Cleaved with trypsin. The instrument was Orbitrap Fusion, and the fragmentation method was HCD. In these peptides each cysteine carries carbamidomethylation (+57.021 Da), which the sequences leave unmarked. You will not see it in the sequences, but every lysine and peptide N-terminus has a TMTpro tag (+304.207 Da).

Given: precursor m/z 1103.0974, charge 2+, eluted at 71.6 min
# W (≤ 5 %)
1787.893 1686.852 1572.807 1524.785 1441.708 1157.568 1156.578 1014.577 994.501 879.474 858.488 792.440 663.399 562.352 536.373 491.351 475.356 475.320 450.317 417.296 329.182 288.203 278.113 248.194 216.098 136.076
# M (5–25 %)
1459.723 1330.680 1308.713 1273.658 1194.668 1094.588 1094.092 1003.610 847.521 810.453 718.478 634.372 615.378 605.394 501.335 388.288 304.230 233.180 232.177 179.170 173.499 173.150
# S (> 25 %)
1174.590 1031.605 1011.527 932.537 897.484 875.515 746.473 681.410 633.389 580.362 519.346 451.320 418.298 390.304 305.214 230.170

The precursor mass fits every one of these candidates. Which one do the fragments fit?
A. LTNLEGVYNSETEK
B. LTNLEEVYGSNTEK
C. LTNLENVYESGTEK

A: LTNLEGVYNSETEK.

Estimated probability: 0.99
Peak annotations: 136.076 = immonium Y; 216.098 = internal TN; 278.113 = internal YN; 305.214 = cleaved tag; 329.182 = internal TNL; 390.304 = a1+; 418.298 = b1+; 451.320 = y1+; 491.351 = a2+; 501.335 = b2-H2O+; 519.346 = b2+; 562.352 = y2-H2O+; 580.362 = y2+; 605.394 = a3+; 615.378 = b3-H2O+; 633.389 = b3+; 663.399 = y3-H2O+; 681.410 = y3+; 718.478 = a4+; 746.473 = b4+; 792.440 = y4-H2O+; 810.453 = y4+; 847.521 = a5+; 858.488 = b5-NH3+; 875.515 = b5+; 879.474 = y5-H2O+; 897.484 = y5+; 932.537 = b6+; 994.501 = y6-NH3+; 1003.610 = a7+; 1011.527 = y6+; 1014.577 = b7-NH3+; 1031.605 = b7+; 1094.092 = parent-H2O++; 1094.588 = parent-NH3++; 1156.578 = y7-H2O+; 1157.568 = y7-NH3+; 1174.590 = y7+; 1194.668 = b8+; 1273.658 = y8+; 1308.713 = b9+; 1330.680 = y9+; 1441.708 = y10-H2O+; 1459.723 = y10+; 1524.785 = b11+; 1572.807 = y11+; 1686.852 = y12+; 1787.893 = y13+